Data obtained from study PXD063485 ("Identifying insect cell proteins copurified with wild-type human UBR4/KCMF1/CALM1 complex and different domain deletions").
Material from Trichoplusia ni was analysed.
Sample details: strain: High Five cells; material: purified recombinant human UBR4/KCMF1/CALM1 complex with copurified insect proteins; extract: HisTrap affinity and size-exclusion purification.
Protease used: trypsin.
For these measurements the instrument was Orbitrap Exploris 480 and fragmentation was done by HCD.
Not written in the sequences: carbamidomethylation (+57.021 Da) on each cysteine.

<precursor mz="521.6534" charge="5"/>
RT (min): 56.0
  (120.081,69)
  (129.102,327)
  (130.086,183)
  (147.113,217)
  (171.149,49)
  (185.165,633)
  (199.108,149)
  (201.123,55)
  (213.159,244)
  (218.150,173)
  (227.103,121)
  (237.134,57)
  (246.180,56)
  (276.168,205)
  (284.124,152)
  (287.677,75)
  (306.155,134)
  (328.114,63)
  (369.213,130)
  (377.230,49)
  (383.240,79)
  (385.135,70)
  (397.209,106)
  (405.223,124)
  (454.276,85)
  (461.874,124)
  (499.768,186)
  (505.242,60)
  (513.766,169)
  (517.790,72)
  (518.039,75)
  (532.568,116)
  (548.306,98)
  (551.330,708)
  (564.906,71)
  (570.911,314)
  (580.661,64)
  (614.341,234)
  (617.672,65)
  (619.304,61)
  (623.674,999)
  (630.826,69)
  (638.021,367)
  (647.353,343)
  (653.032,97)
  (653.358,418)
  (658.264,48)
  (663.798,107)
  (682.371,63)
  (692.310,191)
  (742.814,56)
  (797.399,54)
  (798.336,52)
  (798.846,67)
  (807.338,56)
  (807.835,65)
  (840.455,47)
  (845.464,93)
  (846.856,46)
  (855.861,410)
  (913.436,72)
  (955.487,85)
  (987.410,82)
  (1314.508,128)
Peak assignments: 129.102 y1-H2O, 130.086 y1-NH3, 147.113 y1, 185.165 a2, 213.159 b2, 246.180 y2, 276.168 y5++, 284.124 int(PEG), 306.155 int(PAH), 328.114 int(PDD), 383.240 y3, 385.135 int(GPDD), 397.209 int(PEGL), 405.223 int(PAHV), 454.276 y4, 505.242 y9++, 551.330 y5, 682.371 y6, 797.399 y7
Best match: IVPEGLPYRHSCEGPDDMPAHVK, good
Mods: only the fixed ones
Share of listed intensity explained: 36%
Bond coverage: 9 of 22
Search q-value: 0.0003
Protein's organism: Trichoplusia ni
Residues the ladder does not order: I1-V2, P3-G14, P15-D16